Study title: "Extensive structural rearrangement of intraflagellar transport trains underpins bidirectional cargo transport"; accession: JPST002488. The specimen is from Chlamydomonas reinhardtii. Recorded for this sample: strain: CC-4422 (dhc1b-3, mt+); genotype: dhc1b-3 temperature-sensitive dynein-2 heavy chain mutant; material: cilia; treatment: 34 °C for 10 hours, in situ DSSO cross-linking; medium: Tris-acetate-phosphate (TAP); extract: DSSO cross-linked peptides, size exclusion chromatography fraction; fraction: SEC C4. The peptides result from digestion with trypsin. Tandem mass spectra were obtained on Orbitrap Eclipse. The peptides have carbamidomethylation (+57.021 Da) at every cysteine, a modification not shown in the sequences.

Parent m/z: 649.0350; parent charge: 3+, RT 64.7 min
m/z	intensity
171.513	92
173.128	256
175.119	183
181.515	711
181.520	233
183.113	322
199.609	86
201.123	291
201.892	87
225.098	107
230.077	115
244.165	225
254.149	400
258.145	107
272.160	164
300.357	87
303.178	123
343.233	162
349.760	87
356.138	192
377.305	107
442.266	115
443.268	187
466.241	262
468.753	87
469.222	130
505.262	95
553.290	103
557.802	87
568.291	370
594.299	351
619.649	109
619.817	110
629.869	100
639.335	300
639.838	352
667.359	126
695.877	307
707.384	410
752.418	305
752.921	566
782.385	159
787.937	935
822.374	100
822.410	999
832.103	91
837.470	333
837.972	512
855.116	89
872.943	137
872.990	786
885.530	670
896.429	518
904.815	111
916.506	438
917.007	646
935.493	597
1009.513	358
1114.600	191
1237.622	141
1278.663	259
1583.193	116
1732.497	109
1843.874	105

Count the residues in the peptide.
Peptide length = 17 residues.

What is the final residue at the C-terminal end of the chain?
K, lysine.

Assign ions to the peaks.
244.165 y2 +PK; 885.530 y7; 443.268 y7²⁺; 1114.600 y9 +ND; 557.802 y9²⁺; 639.335 y10²⁺ +Y; 695.877 y11²⁺ +L; 752.418 y12²⁺ +L; 787.937 y13²⁺ +A; 837.470 y14²⁺ +V; 872.990 y15²⁺ +A; 916.506 y16²⁺ +S; 201.123 b2 +LS; 272.160 b3 +A; 442.266 b5 +VA; 183.113 b2-H2O; 254.149 b3-H2O; 173.128 a2; 258.145 int(SAV); 639.838 y10²⁺+i; 837.972 y14²⁺+i; 917.007 y16²⁺+i

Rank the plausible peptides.
LSAVALLYNDPQFRLPK, very high

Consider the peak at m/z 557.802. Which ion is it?
m/z 557.802 is assigned as y9²⁺, that is, the last 9 residues (NDPQFRLPK), charge 2+.

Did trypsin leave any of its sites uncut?
1, after R14.